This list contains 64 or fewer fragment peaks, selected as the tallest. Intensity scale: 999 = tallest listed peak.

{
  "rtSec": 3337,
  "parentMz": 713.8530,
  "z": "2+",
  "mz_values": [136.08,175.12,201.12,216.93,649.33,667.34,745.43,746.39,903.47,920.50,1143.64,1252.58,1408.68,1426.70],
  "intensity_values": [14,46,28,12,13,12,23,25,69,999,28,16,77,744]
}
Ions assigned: y1 +R at 175.12 | y5 at 667.34 | y7 +PR at 920.50 | y10^2 +VYD at 649.33 | b10 at 1252.58 | y7-NH3 at 903.47 | a2 at 201.12 | precursor at 1426.70 | internal PRSLYE at 746.39 | immonium Y at 136.08
Possible peptides: {"EVYDPRSLYER": "strong"}
Modified residues: none | Molecular formula: C63H95N17O21 | Calculated monoisotopic mass: 1425.6888 Da | Intensity explained: 93% | Cleavages seen: 4 of 10 | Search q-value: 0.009 | Order not fixed by the main ion series: V2-D4, P5-R6, S7-E10

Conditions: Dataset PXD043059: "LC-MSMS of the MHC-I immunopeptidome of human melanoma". Species of origin: Homo sapiens. Conditions of this sample: extract: MHC class I immunoprecipitated peptides. The peptides went into the measurement without being digested by a protease. Run on orbitrap.